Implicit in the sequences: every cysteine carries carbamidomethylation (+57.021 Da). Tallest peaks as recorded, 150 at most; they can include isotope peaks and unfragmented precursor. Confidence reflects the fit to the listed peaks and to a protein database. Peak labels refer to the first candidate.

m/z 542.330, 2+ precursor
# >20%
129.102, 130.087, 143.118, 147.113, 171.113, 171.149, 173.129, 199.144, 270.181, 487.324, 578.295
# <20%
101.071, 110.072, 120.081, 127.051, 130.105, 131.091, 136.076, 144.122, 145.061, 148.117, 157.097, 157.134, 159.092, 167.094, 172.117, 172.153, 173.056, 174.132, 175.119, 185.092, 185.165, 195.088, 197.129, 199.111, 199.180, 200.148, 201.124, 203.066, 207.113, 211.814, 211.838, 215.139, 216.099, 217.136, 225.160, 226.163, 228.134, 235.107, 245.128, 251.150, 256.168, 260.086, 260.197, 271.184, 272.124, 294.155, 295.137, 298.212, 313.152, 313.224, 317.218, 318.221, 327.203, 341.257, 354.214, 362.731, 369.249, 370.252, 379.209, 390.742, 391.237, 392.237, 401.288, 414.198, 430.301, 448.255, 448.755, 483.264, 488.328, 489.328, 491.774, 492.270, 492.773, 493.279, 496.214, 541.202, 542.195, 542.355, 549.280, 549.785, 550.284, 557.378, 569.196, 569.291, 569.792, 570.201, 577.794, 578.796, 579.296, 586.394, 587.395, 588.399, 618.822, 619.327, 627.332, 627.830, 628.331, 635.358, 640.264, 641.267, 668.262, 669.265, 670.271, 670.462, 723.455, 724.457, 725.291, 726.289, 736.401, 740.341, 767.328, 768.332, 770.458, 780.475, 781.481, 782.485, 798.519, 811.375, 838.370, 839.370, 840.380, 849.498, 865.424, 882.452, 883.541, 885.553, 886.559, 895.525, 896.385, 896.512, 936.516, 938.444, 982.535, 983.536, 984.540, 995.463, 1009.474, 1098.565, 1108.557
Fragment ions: y1 +R at 175.119, y3 +LL at 401.288, y5 +GV at 557.378, y6 +I at 670.462, y7 +Q at 798.519, y8 +S at 885.553, b4 at 414.198, a2 at 171.113, immonium Q at 101.071, a2 M+1 at 172.117, y8 M+1 at 886.559
Best candidate: TPSQIGVLLR
Estimated confidence: moderate

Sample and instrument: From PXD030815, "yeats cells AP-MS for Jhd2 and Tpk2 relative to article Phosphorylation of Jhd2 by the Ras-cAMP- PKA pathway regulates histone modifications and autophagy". This sample is of Saccharomyces cerevisiae origin. Sample conditions: material: affinity-purified protein complexes from cell lysate; medium: YPD rich medium; time: grown to OD600 1.0; extract: anti-FLAG or IgG bead affinity purification, on-bead trypsin digest. Protein cleavage by trypsin. The fragmentation method was HCD, and the measurements were made on Q Exactive HF.